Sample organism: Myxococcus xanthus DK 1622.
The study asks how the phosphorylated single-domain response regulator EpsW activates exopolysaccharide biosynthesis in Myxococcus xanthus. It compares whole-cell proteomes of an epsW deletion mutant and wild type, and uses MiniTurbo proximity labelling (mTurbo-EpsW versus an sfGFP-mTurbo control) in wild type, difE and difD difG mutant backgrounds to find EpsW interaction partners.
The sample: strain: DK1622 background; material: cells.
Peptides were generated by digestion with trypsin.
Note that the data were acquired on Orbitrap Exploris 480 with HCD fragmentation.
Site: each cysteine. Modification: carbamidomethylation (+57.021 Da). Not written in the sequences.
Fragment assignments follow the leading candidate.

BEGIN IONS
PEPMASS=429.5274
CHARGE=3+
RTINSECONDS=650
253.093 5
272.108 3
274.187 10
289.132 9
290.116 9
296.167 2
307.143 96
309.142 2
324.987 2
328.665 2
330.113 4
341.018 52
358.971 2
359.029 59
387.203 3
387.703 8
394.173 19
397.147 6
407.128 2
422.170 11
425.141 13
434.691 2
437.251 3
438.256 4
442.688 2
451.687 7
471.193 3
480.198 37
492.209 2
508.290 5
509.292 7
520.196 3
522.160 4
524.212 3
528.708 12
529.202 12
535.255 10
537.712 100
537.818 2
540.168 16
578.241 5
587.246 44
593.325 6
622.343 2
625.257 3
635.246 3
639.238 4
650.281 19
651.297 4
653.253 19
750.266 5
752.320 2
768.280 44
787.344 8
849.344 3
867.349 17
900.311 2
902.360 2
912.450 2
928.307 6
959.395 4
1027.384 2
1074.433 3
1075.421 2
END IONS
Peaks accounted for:
y2 +CK: 307.14
y3 +D: 422.17
y4 +I: 535.26
y5 +D: 650.28
y6 +H: 787.34
y6^2: 394.17
y7 +D: 902.36
y7^2: 451.69
y8 +G: 959.40
y8^2: 480.20
y9^2 +D: 537.71
y10^2 +V: 587.25
b7: 752.32
y2-H2O: 289.13
y2-NH3: 290.12
y8-H2O^2: 471.19
y9-H2O^2: 528.71
y9-NH3^2: 529.20
y10-H2O^2: 578.24
DH internal: 253.09
DGDH internal: 425.14
Rank 1: LVDGDHDIDCK
Certainty: 99%
Modified residues: only the fixed ones | Molecular formula: C52H83N15O21S | Monoisotopic mass: 1285.5609 Da | Mass error: -0.4 ppm | Bond coverage: 9 of 10 | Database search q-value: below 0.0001 | From protein: Protein YjdM (MXAN_6155, Q1CZ87) | Residues: 86-96 | Neutral mass: 1285.560 Da